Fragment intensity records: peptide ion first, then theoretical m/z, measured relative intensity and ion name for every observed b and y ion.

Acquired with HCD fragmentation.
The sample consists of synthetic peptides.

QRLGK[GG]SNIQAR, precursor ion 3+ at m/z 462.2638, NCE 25
(175.119, 80) y1,
(187.611, 20) y3++,
(244.153, 50) y4++,
(246.156, 210) y2,
(285.167, 110) b2,
(301.174, 20) y5++,
(344.690, 20) y6++,
(349.209, 150) b5++,
(374.215, 999) y3,
(392.725, 100) b6++,
(398.251, 60) b3,
(449.746, 130) b7++,
(455.272, 210) b4,
(465.759, 60) y7++,
(487.299, 609) y4,
(494.270, 50) y8++,
(506.288, 120) b8++,
(550.812, 90) y9++,
(570.318, 30) b9++,
(601.342, 410) y5,
(628.863, 50) y10++,
(688.374, 500) y6,
(697.410, 100) b5,
(784.442, 50) b6,
(898.485, 40) b7

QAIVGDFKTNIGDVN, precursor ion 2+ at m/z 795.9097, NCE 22
(133.061, 239) y1,
(200.103, 500) b2,
(232.129, 261) y2,
(313.187, 956) b3,
(347.156, 43) y3,
(404.178, 261) y4,
(412.255, 543) b4,
(469.277, 65) b5,
(517.262, 87) y5,
(537.783, 22) b10++,
(584.304, 109) b6,
(594.325, 65) b11++,
(631.305, 109) y6,
(639.820, 65) y12++,
(680.349, 717) b13++,
(696.362, 130) y13++,
(729.883, 999) b14++,
(731.372, 65) b7,
(732.352, 87) y7,
(859.467, 65) b8,
(860.447, 130) y8,
(1007.516, 195) y9,
(1074.558, 87) b10,
(1122.543, 109) y10,
(1179.564, 717) y11,
(1187.642, 174) b11,
(1244.663, 65) b12,
(1278.632, 630) y12,
(1359.690, 109) b13,
(1391.717, 174) y13

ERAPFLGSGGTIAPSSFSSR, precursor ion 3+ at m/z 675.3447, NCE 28
(175.119, 20) y1,
(349.183, 10) y3,
(384.188, 360) y7++,
(386.211, 10) b7++,
(419.706, 80) y8++,
(429.727, 10) b8++,
(486.749, 30) b10++,
(496.251, 30) y4,
(537.272, 140) b11++,
(583.283, 50) y5,
(593.814, 50) b12++,
(601.309, 60) b5,
(629.333, 70) b13++,
(670.315, 90) y6,
(714.393, 120) b6,
(767.368, 999) y7,
(771.415, 60) b7,
(838.405, 519) y8,
(858.447, 60) b8,
(915.468, 50) b9,
(951.489, 130) y9,
(972.490, 70) b10,
(1052.537, 30) y10,
(1073.537, 210) b11,
(1186.621, 50) b12,
(1257.659, 70) b13

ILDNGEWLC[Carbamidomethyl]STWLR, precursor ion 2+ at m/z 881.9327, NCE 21
(175.119, 238) y1,
(227.175, 285) b2,
(288.203, 190) y2,
(342.202, 190) b3,
(456.245, 143) b4,
(474.282, 238) y3,
(513.267, 95) b5,
(575.330, 190) y4,
(642.309, 285) b6,
(662.362, 428) y5,
(711.335, 95) y11++,
(768.849, 333) y12++,
(822.393, 999) y6,
(825.391, 238) y13++,
(828.389, 285) b7,
(935.477, 714) y7,
(941.473, 238) b8,
(1101.503, 95) b9,
(1121.556, 809) y8,
(1250.599, 143) y9,
(1307.620, 238) y10,
(1421.663, 95) y11,
(1536.690, 285) y12

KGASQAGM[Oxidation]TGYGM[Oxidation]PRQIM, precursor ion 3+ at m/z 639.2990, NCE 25
(150.058, 315) y1,
(263.142, 105) y2,
(300.659, 53) b7++,
(322.681, 210) y5++,
(374.176, 105) b8++,
(396.199, 105) y6++,
(424.710, 158) y7++,
(453.211, 210) b10++,
(506.241, 158) y8++,
(534.743, 105) b11++,
(543.289, 53) b6,
(563.253, 158) b12++,
(585.276, 105) y10++,
(600.310, 158) b7,
(636.771, 158) b13++,
(644.355, 999) y5,
(747.345, 158) b8,
(763.348, 53) b15++,
(791.390, 158) y6,
(827.377, 526) b16++,
(848.393, 683) b9,
(883.919, 631) b17++,
(894.397, 105) y17++,
(905.415, 315) b10,
(1011.475, 158) y8,
(1068.496, 210) y9

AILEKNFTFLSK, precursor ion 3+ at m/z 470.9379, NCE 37
(147.113, 509) y1,
(185.128, 480) b2,
(234.145, 999) y2,
(298.213, 20) b3,
(347.229, 400) y3,
(492.779, 160) y8++,
(494.297, 410) y4,
(557.301, 20) y9++,
(595.345, 340) y5,
(613.843, 50) y10++,
(669.393, 50) b6,
(742.413, 290) y6,
(816.461, 20) b7,
(856.456, 490) y7,
(984.551, 210) y8,
(1113.594, 60) y9

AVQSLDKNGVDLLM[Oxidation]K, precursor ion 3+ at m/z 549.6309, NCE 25
(147.113, 30) y1,
(171.113, 519) b2,
(294.148, 70) y2,
(299.171, 200) b3,
(318.175, 30) y5++,
(367.709, 20) y6++,
(386.203, 50) b4,
(407.232, 90) y3,
(428.730, 10) b8++,
(457.241, 70) b9++,
(499.287, 20) b5,
(506.775, 20) b10++,
(517.289, 60) y9++,
(520.316, 110) y4,
(564.288, 20) b11++,
(574.803, 230) y10++,
(614.314, 10) b6,
(631.345, 200) y11++,
(635.343, 450) y5,
(674.861, 999) y12++,
(734.412, 30) y6,
(738.890, 939) y13++,
(788.424, 20) y14++,
(791.433, 50) y7,
(905.476, 30) y8,
(913.474, 90) b9

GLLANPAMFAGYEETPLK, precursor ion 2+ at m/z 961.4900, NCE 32
(147.113, 100) y1,
(171.113, 270) b2,
(260.197, 50) y2,
(284.197, 789) b3,
(355.234, 200) b4,
(357.250, 529) y3,
(458.297, 260) y4,
(469.277, 80) b5,
(566.330, 30) b6,
(587.340, 120) y5,
(637.367, 50) b7,
(716.383, 180) y6,
(727.355, 170) y13++,
(768.407, 30) b8,
(784.377, 10) y14++,
(879.446, 110) y7,
(915.476, 10) b9,
(936.467, 430) y8,
(986.513, 10) b10,
(1007.504, 400) y9,
(1154.573, 519) y10,
(1285.613, 280) y11,
(1356.650, 180) y12,
(1453.703, 999) y13,
(1567.746, 160) y14,
(1638.783, 50) y15

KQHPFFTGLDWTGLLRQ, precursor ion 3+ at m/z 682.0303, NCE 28
(147.076, 828) y1,
(246.140, 29) b4++,
(257.161, 57) b2,
(303.178, 171) y2,
(344.211, 57) y6++,
(393.208, 71) b6++,
(394.220, 342) b3,
(416.262, 214) y3,
(437.251, 114) y7++,
(443.732, 100) b7++,
(472.243, 157) b8++,
(528.785, 300) b9++,
(529.346, 143) y4,
(586.298, 300) b10++,
(630.341, 29) y11++,
(638.341, 128) b5,
(679.338, 357) b11++,
(687.415, 999) y6,
(729.862, 385) b12++,
(758.373, 43) b13++,
(785.409, 100) b6,
(814.915, 86) b14++,
(825.936, 128) y14++,
(871.457, 71) b15++,
(873.494, 371) y7,
(886.457, 100) b7,
(894.465, 86) y15++,
(943.478, 114) b8,
(949.507, 214) b16++,
(988.521, 428) y8,
(1056.562, 100) b9,
(1101.605, 43) y9,
(1158.627, 86) y10,
(1171.589, 214) b10